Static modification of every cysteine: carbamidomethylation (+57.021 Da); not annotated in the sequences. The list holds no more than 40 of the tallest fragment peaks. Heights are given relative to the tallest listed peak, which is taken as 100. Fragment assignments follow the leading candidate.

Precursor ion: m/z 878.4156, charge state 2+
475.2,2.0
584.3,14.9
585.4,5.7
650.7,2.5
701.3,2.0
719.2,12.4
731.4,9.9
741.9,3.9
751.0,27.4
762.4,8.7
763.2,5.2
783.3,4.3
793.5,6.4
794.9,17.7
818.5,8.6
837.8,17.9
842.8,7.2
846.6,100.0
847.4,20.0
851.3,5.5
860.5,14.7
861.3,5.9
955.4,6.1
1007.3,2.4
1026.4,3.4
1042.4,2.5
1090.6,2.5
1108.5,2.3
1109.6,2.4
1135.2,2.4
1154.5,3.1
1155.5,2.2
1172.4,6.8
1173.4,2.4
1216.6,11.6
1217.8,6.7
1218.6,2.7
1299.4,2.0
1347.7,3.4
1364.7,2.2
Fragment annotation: 751.0: y13++, 584.3: y5, 1216.6: y11, 731.4: y6, 818.5: y7, 1172.4: b11, 1217.8: y11 M+1, 955.4: y8, 585.4: y5 M+1, 783.3: b8-H2O, 1154.5: b11-H2O, 1042.4: y9, 1173.4: b11 M+1, 1007.3: b10-H2O, 1155.5: b11-H2O M+1
Peptide: APSHM(ox)SSSHSFPQLAR (0.99)
Mods: oxidation on M5
Monoisotopic mass: 1754.8159 Da
Explained intensity: 31%
Backbone bonds with an ion: 7 of 15
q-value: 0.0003
Organism: Homo sapiens
Measured neutral mass: 1754.817 Da

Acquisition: The sample is from Homo sapiens. CHAPS lysis, anti-NRBP1/2 or IgG immunoprecipitation on Protein G Dynabeads, 4–12% Bis-Tris gel, in-gel trypsin digestion; nanoLC C18 on LTQ Orbitrap XL (TOP5) or Orbitrap Elite (TOP25), data-dependent acquisition. Conditions of this sample: strain: MCF-7; material: cells; extract: immunoprecipitate, in-gel trypsin digest. Protease used: trypsin. Low-resolution MS/MS; allow 0.5 m/z on fragment masses.